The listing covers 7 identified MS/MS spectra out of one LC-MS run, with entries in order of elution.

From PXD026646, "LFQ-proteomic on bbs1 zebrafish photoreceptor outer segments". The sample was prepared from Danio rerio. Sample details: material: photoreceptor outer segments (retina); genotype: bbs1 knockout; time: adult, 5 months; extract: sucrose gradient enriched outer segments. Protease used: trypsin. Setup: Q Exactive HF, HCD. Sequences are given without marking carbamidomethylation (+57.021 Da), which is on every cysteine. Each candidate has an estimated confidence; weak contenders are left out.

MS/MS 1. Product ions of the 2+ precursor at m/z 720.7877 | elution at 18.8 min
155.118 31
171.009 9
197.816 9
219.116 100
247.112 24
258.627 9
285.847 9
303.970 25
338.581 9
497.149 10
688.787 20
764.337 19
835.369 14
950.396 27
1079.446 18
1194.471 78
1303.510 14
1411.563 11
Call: M[+15.9949]VDEDATEEEEK
ID confidence: highly likely
Modifications: oxidation on M1; Monoisotopic mass: 1439.5610 Da; Intensity explained: 69%; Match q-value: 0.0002; Observed mass: 1439.561 Da
Peak identities:
mz,ion
219.116,a2
247.112,b2
688.787,parent-CH4SO++
764.337,y6
835.369,y7
950.396,y8
1079.446,y9
1194.471,y10

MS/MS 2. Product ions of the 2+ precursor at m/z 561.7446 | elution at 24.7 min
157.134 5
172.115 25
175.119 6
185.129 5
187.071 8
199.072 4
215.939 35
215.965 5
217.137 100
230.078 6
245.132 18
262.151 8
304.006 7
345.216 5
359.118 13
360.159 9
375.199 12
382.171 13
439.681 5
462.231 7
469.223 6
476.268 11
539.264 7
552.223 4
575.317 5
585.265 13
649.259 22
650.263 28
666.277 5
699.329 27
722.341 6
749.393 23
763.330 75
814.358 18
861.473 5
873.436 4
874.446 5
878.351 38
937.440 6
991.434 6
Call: MIDPNM[+15.9949]EEK
ID confidence: almost certain
Modifications: oxidation on M6; Monoisotopic mass: 1121.4733 Da; Intensity explained: 55%; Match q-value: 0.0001; Observed mass: 1121.475 Da
Peak identities:
mz,ion
217.137,a2
245.132,b2
360.159,b3
382.171,y6++
439.681,y7++
649.259,y5-NH3
666.277,y5
699.329,y6-CH4SO
763.330,y6
814.358,y7-CH4SO
878.351,y7
991.434,y8

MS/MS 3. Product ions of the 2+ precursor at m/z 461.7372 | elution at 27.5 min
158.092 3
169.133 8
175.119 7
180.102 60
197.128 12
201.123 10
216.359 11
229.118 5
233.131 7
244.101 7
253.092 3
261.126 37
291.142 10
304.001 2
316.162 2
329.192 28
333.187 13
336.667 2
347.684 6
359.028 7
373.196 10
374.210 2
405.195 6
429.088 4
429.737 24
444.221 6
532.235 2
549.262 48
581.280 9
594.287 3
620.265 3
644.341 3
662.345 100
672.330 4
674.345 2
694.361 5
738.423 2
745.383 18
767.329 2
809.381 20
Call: IM[+15.9949]ISEGTR
ID confidence: almost certain
Modifications: oxidation on M2; Monoisotopic mass: 921.4590 Da; Intensity explained: 64%; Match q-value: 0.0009; Observed mass: 921.460 Da
Peak identities:
mz,ion
158.092,y1-NH3
175.119,y1
197.128,b2-CH4SO
201.123,int. IS
233.131,a2
261.126,b2
316.162,y3-NH3
333.187,y3
373.196,y7-CH4SO++
374.210,b3
405.195,y7++
429.737,parent-CH4SO++
444.221,y4-H2O
532.235,y5-NH3
549.262,y5
644.341,y6-H2O
662.345,y6
745.383,y7-CH4SO
809.381,y7

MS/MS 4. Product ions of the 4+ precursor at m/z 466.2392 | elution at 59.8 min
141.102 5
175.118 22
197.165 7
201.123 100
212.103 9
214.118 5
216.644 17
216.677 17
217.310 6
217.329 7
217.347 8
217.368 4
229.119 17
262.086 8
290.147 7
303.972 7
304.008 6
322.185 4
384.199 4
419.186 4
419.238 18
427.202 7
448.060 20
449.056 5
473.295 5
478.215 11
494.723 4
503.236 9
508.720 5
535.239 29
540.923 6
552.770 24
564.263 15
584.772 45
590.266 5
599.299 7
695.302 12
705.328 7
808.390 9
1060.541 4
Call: KIPNPDHFEDLHPFR
ID confidence: highly likely
Modifications: none; Monoisotopic mass: 1860.9271 Da; Intensity explained: 14%; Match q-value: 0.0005; Observed mass: 1860.928 Da
Peak identities:
mz,ion
175.118,y1
322.185,y2
384.199,y6-NH3++
419.238,y3
540.923,y13+++
599.299,y9++
705.328,y11++
1060.541,y8

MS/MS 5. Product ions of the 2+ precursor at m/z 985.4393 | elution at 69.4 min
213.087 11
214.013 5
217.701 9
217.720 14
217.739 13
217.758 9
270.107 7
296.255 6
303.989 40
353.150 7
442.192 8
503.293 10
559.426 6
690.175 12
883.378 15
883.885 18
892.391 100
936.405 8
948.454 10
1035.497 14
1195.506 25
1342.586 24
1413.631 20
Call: VSPDGTAFCSGSWDNTLR
ID confidence: highly likely
Modifications: only the fixed ones; Monoisotopic mass: 1968.8636 Da; Intensity explained: 67%; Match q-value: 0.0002; Observed mass: 1968.864 Da
Peak identities:
mz,ion
213.087,int. PD
270.107,int. PDG
442.192,int. PDGTA
503.293,y4
883.378,y16-H2O++
883.885,y16-NH3++
892.391,y16++
948.454,y8
1035.497,y9
1195.506,y10
1342.586,y11
1413.631,y12

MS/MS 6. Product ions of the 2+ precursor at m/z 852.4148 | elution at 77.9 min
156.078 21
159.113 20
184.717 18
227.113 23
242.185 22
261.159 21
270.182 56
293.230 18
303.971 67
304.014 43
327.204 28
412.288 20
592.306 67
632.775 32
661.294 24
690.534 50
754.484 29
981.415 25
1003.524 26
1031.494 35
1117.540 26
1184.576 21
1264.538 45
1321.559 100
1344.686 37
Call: VGIIGPWNCDPNYAK
ID confidence: highly likely
Modifications: only the fixed ones; Monoisotopic mass: 1702.8137 Da; Intensity explained: 42%; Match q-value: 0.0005; Observed mass: 1702.815 Da
Peak identities:
mz,ion
242.185,a3
270.182,b3
592.306,y5
632.775,y10++
661.294,y11++
981.415,y8
1264.538,y10
1321.559,y11

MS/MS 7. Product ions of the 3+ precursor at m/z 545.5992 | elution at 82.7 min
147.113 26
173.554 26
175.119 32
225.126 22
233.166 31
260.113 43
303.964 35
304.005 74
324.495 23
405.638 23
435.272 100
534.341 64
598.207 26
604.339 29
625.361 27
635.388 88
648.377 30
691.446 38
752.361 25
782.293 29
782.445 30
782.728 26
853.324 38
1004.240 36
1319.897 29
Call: SPHDDTEAFTVFLR
ID confidence: highly likely
Modifications: none; Monoisotopic mass: 1633.7736 Da; Intensity explained: 40%; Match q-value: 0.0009; Observed mass: 1633.776 Da
Peak identities:
mz,ion
175.119,y1
435.272,y3
534.341,y4
635.388,y5
782.293,b7
782.445,y6
853.324,b8